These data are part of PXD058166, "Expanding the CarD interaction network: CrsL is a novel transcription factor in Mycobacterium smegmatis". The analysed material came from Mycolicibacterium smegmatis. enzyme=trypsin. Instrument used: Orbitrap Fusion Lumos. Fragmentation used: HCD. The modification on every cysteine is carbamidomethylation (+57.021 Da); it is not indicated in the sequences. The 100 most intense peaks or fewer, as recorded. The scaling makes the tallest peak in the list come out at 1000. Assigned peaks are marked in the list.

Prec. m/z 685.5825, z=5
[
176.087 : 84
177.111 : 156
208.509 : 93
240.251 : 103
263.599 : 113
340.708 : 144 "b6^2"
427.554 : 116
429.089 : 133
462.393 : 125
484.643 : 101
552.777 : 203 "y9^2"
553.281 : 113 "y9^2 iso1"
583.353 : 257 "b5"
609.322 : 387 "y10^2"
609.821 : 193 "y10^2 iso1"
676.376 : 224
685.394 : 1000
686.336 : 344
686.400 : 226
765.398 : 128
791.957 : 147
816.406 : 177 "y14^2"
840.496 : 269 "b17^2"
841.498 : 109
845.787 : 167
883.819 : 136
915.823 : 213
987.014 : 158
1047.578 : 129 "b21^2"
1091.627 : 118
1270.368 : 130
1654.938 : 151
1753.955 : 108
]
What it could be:
#1 IRAELPPLAGIAHLAGVLDDALLSAQNPERFR | 0.60